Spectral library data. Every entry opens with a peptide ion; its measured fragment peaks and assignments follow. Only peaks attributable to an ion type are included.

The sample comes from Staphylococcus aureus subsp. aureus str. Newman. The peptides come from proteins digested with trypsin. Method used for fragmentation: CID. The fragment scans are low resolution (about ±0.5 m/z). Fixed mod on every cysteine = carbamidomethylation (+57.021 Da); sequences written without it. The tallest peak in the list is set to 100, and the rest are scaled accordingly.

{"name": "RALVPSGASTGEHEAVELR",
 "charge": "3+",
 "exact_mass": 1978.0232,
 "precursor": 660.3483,
 "peak_list": [[288.2, 39, "y2"], [417.2, 8, "y3"], [427.5, 22, "y7++"], [440.4, 23, "b4"], [516.4, 8, "y4"], [520.5, 7, "y9++"], [571.0, 11, "y10++"], [587.4, 33, "y5"], [588.5, 7, "y5 13C"], [614.6, 13, "y11++"], [632.5, 24, "b13++"], [681.4, 9, "b7"], [697.0, 42, "b14++"], [716.4, 34, "y6"], [717.5, 7, "y6 13C"], [723.5, 8, "b15-H2O++"], [732.6, 33, "b15++"], [752.5, 21, "b8"], [770.6, 9, "y15++"], [782.1, 30, "b16++"], [839.5, 8, "b9"], [846.6, 100, "b17++"], [853.5, 20, "y7"], [854.5, 8, "y7 13C"], [940.6, 7, "b10"], [1039.5, 17, "y9"], [1126.6, 19, "b12"], [1127.7, 14, "b12 13C"]]}
Probability correct: 99%